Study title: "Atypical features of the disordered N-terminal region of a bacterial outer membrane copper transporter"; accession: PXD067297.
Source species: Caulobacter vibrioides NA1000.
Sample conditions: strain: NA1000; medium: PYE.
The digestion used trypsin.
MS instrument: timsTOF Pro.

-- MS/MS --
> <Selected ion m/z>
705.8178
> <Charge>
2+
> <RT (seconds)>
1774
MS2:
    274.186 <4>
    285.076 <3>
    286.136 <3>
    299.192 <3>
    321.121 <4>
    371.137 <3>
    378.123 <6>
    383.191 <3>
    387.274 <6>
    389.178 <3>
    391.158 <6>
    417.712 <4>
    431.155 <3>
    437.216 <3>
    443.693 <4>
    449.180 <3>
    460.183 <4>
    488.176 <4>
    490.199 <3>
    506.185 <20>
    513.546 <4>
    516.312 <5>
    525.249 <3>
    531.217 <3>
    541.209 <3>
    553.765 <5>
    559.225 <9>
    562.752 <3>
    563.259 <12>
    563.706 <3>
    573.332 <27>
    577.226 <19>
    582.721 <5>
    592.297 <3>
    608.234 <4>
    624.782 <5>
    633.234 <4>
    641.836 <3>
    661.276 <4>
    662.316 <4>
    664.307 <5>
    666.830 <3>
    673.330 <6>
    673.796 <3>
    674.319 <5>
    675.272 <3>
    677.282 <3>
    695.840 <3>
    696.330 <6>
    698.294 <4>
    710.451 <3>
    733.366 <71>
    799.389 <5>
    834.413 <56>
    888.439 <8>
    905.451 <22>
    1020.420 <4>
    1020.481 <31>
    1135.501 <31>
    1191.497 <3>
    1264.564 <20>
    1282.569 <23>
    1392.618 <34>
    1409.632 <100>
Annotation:
  274.186 y2
  387.274 y3
  516.312 y4
  573.332 y5
  733.366 y6
  834.413 y7
  417.712 y7(2+)
  905.451 y8
  1020.481 y9
  1135.501 y10
  1282.569 y11
  391.158 b4
  506.185 b5
  577.226 b6
  1264.564 y11-H2O
  488.176 b5-H2O
  460.183 internal-C[Carbamidomethyl]GEL
ID: AGFDDATC[Carbamidomethyl]GELVR
Probability correct: 0.99
Competing matches: none
Intensity explained: 52%; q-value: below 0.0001; From protein: ER-bound oxygenase mpaB/mpaB'/Rubber oxygenase catalytic domain-containing protein (CCNA_00958, A0A0H3C887); Location: 307-319; Organism: Caulobacter vibrioides; Precursor neutral mass: 1409.621 Da